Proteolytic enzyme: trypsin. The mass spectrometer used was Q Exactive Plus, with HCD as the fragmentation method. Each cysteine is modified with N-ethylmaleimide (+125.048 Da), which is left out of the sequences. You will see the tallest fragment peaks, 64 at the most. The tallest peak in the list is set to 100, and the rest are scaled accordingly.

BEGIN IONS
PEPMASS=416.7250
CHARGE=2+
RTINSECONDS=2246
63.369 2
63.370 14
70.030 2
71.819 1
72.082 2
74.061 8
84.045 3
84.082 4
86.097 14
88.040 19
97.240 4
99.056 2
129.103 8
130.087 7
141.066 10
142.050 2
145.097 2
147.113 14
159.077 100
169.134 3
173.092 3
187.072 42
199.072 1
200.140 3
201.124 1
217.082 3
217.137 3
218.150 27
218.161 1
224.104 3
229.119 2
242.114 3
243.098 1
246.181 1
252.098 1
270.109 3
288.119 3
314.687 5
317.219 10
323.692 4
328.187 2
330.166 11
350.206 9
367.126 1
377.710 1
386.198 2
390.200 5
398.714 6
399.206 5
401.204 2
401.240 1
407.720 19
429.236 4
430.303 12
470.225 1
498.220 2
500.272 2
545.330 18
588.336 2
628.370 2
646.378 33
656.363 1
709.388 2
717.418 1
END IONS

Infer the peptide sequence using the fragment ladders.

The neutral mass of the precursor (m/z 416.7250, 2+) is 831.435 Da.

Reading the y ions from the C-terminus, with water plus a proton (19.018) as the start:
y1 147.113: +128.095 = K
y2 218.150: +71.037 = A
y3 317.219: +99.069 = V
y4 430.303: +113.084 = L/I
y5 545.330: +115.027 = D
y6 646.378: +101.048 = T
y7 717.418: +71.040 = A
Remaining mass between the last y ion and MH+: 115.02 = D

b series read N-terminus first; origin at a proton (1.007):
b(n) 187.072: +186.065 = tentatively W, or A + D, or E + G, order unknown
b(n) 288.119: +101.047 = T

For the matched peptide, DATDLVAK, the calculated mass is 831.434 Da. These steps cannot tell L from I.

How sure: almost certain
Fragment annotation:
* 72.082 = imm V
* 74.061 = imm T
* 84.082 = imm K-NH3
* 86.097 = imm L/I
* 88.040 = a1
* 129.103 = y1-H2O
* 130.087 = y1-NH3
* 145.097 = internal AT-CO
* 147.113 = y1
* 159.077 = a2
* 173.092 = internal AT
* 187.072 = b2
* 199.072 = internal TD-H2O
* 200.140 = y2-H2O
* 201.124 = y2-NH3
* 217.082 = internal TD
* 218.150 = y2
* 229.119 = internal DL
* 270.109 = b3-H2O
* 288.119 = b3
* 314.687 = y6-H2O 2+
* 317.219 = y3
* 323.692 = y6 2+
* 328.187 = internal DLV
* 330.166 = internal TDL
* 350.206 = y7-H2O 2+
* 401.204 = internal ATDL
* 407.720 = precursor-H2O 2+
* 429.236 = internal TDLV
* 430.303 = y4
* 498.220 = b5-H2O
* 545.330 = y5
* 628.370 = y6-H2O
* 646.378 = y6
* 717.418 = y7